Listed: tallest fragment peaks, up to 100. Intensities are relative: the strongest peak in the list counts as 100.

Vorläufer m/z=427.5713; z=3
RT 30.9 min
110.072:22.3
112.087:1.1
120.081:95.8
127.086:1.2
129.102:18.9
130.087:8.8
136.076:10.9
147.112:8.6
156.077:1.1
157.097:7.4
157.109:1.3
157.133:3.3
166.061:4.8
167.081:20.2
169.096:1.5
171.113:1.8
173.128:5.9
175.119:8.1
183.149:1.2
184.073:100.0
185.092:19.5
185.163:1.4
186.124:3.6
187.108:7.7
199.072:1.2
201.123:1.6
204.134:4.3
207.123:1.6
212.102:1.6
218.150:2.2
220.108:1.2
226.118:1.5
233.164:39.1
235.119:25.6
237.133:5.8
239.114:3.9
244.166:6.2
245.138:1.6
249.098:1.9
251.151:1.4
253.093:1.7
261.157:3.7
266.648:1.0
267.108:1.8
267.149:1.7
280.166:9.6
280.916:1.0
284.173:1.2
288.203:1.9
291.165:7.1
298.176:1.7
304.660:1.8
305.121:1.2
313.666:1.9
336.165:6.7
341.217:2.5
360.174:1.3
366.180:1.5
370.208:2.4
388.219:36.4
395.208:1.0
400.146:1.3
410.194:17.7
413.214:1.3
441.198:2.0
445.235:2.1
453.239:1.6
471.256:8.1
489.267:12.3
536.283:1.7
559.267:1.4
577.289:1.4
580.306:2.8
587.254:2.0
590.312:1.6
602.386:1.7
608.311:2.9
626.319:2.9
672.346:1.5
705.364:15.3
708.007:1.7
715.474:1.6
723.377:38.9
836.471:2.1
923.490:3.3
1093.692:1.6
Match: FLPSLPHTPSGK (near certain)
Elemental formula: C60H93N15O16 | Calculated mass: 1279.6925 Da | Mass error: -0.3 ppm | Explained intensity: 67% | Bonds covered: 10 of 11 | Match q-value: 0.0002 | Precursor neutral mass: 1279.692 Da | Order not shown by the fragments: F1-L2
Fragment assignments:
ion	m/z
imm(F)	120.081
a2	233.164
y7	723.377
y4	388.219
internal-PH	235.119
imm(H)	110.072
internal-PS-H2O	167.081
internal-PS	185.092
y1-H2O	129.102
y7-H2O	705.364
y5	489.267
internal-LPS-H2O	280.166
y1-NH3	130.087
y1	147.112
y5-H2O	471.256
y2-NH3	187.108
internal-PS-CO	157.097
y3	291.165
internal-PHT	336.165
internal-SL-CO	173.128
y2	204.134
internal-HT	239.114
b2	261.157
y2-H2O	186.124
y9	923.490
y6	626.319
y6-H2O	608.311
y4-H2O	370.208
y8	836.471
y6^2	313.666
y6-H2O^2	304.660
internal-LPS	298.176
internal-SL	201.123
internal-PH-CO	207.123
y5^2	245.138
y9-H2O^2	453.239

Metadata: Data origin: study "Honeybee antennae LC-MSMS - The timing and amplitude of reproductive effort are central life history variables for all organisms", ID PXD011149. Organism(s): Apis mellifera. The proteins were cleaved with trypsin. The data come from Q Exactive.